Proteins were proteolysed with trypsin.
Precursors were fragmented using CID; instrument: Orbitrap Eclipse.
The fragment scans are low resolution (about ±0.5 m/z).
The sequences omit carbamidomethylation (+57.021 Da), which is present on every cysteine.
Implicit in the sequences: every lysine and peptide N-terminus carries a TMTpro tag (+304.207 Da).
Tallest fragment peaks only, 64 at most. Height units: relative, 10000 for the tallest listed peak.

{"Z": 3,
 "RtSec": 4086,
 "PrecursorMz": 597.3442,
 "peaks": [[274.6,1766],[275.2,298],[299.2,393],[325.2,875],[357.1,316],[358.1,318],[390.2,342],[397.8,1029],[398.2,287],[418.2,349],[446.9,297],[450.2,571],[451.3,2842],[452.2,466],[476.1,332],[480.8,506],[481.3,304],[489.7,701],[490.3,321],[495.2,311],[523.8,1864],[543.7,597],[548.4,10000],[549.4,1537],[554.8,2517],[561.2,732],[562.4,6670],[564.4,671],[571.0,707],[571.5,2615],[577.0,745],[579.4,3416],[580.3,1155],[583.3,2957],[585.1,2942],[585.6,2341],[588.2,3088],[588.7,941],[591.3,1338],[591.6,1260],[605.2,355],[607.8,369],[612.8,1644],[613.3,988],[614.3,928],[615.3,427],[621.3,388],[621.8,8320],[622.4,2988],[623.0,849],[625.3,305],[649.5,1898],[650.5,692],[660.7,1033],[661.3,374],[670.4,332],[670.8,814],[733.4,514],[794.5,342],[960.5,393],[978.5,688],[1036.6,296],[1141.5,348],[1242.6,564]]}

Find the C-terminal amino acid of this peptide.
K (lysine).

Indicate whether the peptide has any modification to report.
No modifications to list.

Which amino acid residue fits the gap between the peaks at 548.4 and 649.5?
Difference 101.1, in line with threonine (T) (residue mass 101.0).

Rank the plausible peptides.
ISDLSGTYTPK
Match confidence: 0.99

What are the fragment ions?
451.3 (y1), 548.4 (y2), 274.6 (y2++), 649.5 (y3), 325.2 (y3++), 585.6 (y8++), 418.2 (b1), 733.4 (b4), 978.5 (b7), 489.7 (b7++), 1141.5 (b8), 571.5 (b8++), 1242.6 (b9), 621.8 (b9++), 670.8 (b10++), 794.5 (y4-H2O), 480.8 (b7-H2O++), 562.4 (b8-H2O++), 612.8 (b9-H2O++), 591.6 (parent-H2O+++), 452.2 (y1 iso1), 549.4 (y2 iso1), 650.5 (y3 iso1)

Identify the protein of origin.
Gram-positive cocci surface proteins LPxTG domain-containing protein (KY5_3231c, A0A291Q980), residues 121 to 131.

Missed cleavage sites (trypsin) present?
Missed sites: 0.